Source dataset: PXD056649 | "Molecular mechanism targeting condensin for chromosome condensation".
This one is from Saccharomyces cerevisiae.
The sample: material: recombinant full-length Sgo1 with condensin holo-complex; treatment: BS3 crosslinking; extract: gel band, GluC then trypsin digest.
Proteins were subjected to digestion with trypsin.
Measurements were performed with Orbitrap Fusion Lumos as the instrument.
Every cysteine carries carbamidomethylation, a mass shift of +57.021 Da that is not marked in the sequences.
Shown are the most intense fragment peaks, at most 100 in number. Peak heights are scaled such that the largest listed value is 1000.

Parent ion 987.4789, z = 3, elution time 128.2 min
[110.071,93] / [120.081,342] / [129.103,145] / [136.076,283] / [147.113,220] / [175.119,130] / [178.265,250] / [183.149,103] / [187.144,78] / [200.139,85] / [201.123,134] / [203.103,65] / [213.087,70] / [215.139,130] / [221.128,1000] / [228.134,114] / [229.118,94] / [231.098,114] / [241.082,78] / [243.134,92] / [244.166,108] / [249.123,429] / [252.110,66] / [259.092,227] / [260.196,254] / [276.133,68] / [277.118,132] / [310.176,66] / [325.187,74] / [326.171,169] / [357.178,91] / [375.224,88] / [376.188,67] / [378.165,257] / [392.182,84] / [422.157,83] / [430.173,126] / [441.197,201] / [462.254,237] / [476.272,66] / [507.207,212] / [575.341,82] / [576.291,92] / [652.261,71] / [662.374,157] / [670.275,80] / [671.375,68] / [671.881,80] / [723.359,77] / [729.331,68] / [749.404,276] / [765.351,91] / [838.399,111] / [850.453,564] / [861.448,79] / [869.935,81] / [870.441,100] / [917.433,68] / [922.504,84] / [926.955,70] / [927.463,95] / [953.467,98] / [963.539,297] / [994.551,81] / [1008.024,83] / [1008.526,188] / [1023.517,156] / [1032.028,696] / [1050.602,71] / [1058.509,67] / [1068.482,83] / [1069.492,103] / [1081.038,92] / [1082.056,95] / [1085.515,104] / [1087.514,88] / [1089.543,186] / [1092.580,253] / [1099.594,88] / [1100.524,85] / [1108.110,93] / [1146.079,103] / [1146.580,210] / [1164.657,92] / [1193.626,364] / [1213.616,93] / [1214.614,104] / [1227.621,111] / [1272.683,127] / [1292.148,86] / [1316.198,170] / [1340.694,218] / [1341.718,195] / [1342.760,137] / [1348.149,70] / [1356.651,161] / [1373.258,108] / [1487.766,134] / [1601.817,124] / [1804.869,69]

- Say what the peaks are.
  147.113 (y1+ +K), 260.196 (y2+ +I), 375.224 (y3+ +D), 462.254 (y4+ +S), 575.341 (y5+ +I), 662.374 (y6+ +S), 749.404 (y7+ +S), 850.453 (y8+ +T), 963.539 (y9+ +I), 1092.580 (y10+ +E), 1193.626 (y11+ +T), 1340.694 (y12+ +F), 1487.766 (y13+ +F), 1601.817 (y14+ +N), 869.935 (y15++ +H), 926.955 (y16++ +N), 1032.028 (y18++ +PI), 1089.543 (y19++ +D), 1146.079 (y20++ +L), 1227.621 (y21++ +Y), 1292.148 (y22++ +E), 1356.651 (y23++ +E), 249.123 (b2+ +TF), 378.165 (b3+ +E), 507.207 (b4+ +E), 670.275 (b5+ +Y), 129.103 (y1-H2O+), 1023.517 (y18-NH3++), 1081.038 (y19-NH3++), 1348.149 (y23-NH3++), 652.261 (b5-H2O+), 765.351 (b6-H2O+), 221.128 (a2+), 187.144 (internal IT-CO), 200.139 (internal IN-CO), 201.123 (internal SI), 203.103 (internal TE-CO), 213.087 (internal DP), 215.139 (internal IT), 228.134 (internal IN), 229.118 (internal LD), 231.098 (internal TE), 241.082 (internal EE-H2O), 243.134 (internal EI), 252.110 (internal NH), 259.092 (internal EE), 277.118 (internal FE), 325.187 (internal PIN), 326.171 (internal LDP), 392.182 (internal YLD), 422.157 (internal EEY), 576.291 (internal PINHN), 723.359 (internal PINHNF), 110.071 (H immonium), 120.081 (F immonium), 136.076 (Y immonium), 870.441 (y15++ M+1), 927.463 (y16++ M+1), 1146.580 (y20++ M+1)

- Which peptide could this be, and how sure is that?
  TFEEYLDPINHNFFTEITSSISDIK (99%)

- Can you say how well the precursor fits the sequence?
  Against the calculated m/z of 987.4782, the error is +0.7 ppm.